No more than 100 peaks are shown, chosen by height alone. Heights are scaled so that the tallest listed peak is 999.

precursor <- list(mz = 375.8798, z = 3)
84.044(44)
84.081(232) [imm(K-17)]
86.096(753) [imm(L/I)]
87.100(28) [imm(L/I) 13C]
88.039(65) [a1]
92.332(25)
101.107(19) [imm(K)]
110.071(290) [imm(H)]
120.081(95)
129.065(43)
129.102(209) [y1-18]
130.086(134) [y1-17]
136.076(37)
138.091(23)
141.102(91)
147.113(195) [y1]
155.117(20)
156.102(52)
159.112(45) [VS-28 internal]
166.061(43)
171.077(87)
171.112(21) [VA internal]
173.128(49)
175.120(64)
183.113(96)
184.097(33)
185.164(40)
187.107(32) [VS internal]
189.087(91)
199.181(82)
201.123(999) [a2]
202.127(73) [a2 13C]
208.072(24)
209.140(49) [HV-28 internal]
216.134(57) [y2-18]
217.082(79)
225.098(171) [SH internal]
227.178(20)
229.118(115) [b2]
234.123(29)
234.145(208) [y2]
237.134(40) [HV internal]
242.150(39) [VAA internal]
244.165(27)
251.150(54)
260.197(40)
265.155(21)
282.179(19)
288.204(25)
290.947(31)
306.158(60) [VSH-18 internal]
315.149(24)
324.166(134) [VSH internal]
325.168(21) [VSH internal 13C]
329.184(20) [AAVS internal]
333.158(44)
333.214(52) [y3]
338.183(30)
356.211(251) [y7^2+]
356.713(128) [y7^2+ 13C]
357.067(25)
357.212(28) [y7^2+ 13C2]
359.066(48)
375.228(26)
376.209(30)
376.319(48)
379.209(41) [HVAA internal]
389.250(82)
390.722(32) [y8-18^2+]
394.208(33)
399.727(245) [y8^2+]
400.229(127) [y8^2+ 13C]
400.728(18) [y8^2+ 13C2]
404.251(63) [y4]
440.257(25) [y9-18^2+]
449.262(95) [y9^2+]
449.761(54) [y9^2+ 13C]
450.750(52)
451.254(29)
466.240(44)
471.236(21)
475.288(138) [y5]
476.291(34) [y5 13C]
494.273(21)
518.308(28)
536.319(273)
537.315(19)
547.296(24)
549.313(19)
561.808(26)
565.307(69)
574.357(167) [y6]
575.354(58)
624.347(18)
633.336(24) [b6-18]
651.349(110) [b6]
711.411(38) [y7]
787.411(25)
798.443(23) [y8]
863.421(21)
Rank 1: DLVSHVAAVSK (secure)
Intensity explained: 69% | Cleavages seen: 9 of 10 | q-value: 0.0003 | Residues whose order the peaks leave open: D1-L2

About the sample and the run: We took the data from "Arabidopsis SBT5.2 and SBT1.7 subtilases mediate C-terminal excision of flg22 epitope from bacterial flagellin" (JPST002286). Sample details: organism: Arabidopsis thaliana; strain: Columbia; material: native 2D gel piece of submerged culture medium; genotype: wild type; medium: B5 liquid medium with 1% sucrose; extract: in-gel Lys-C/trypsin digest. For digestion, trypsin was used. Tandem mass spectra were obtained on Q Exactive by means of HCD fragmentation.